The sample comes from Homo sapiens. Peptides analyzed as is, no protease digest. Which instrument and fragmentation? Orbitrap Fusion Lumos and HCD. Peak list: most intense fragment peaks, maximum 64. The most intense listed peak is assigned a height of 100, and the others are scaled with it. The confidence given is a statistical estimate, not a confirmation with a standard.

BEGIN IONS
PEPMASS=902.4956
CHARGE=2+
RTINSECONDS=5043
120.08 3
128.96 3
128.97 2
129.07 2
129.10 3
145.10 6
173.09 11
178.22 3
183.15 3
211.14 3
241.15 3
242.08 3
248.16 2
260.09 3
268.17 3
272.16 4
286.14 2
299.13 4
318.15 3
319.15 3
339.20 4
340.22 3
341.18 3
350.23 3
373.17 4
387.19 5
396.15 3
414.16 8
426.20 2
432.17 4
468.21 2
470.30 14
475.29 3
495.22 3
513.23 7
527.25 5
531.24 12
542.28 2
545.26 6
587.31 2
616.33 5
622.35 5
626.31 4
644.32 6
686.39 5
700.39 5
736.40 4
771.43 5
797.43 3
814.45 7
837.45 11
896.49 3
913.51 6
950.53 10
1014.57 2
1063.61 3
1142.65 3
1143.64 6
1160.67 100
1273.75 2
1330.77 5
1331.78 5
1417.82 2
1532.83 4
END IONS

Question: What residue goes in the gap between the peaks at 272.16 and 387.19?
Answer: The observed gap, 115.03, agrees with the residue mass of aspartate (D), 115.03.

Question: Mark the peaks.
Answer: 248.16 -> y2, 475.29 -> y4, 622.35 -> y5, 736.40 -> y6, 837.45 -> y7, 950.53 -> y8, 1063.61 -> y9, 1160.67 -> y10, 1273.75 -> y11, 1330.77 -> y12, 1417.82 -> y13, 1532.83 -> y14, 173.09 -> b2, 272.16 -> b3, 387.19 -> b4, 531.24 -> b6, 644.32 -> b7, 129.10 -> y1-H2O, 1142.65 -> y10-H2O, 1143.64 -> y10-NH3, 513.23 -> b6-H2O, 626.31 -> b7-H2O, 145.10 -> a2, 616.33 -> a7, 183.15 -> internal IP-CO, 211.14 -> internal IP, 242.08 -> internal DSG-H2O, 260.09 -> internal DSG, 268.17 -> internal GIP, 286.14 -> internal AVD, 373.17 -> internal AVDS, 686.39 -> internal PLLTNF, 120.08 -> Imm-F, 1331.78 -> y12 iso1

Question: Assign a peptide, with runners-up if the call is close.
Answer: TAVDSGIPLLTNFQVTK 99%

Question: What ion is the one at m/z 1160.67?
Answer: That's y10 at m/z 1160.67, in other words the last 10 residues (PLLTNFQVTK), charge 1+.

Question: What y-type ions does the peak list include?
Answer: y2, y4, y5, y6, y7, y8, y9, y10, y11, y12, y13 and y14.